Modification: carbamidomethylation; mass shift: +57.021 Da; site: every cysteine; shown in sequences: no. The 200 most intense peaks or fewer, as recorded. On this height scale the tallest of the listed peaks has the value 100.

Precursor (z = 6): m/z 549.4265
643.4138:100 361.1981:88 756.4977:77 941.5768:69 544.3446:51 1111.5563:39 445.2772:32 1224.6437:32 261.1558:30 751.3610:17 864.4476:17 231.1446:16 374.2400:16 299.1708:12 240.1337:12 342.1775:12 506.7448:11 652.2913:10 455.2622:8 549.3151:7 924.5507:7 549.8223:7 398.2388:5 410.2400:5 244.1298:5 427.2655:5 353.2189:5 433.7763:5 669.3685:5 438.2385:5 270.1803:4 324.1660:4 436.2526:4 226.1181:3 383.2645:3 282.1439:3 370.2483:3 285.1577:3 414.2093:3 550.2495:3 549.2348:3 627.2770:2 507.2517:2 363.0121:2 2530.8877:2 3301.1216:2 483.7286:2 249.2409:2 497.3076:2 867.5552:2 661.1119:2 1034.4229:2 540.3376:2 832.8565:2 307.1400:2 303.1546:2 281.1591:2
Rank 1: SQDEEHIGHVMKEMDGMIIVWGHRDWR (confidence 0.60)
Precursor neutral mass: 3290.515 Da
Assigned peaks: 361.20 [y_2] | 506.74 [y_7^2] | 669.37 [y_10^2] | 1111.56 [y_8] | 1224.64 [y_9]

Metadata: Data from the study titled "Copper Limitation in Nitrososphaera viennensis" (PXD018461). Source species: Nitrososphaera viennensis EN76. Sample details: strain: EN76; material: cells; treatment: copper limitation (TETA chelator); time: 13 days; extract: TRIzol protein extract. Proteins were digested with trypsin. MS/MS acquired on Q Exactive Plus. The peak lists were processed by MaxQuant, which moves fragments of known charge to their 1+ m/z.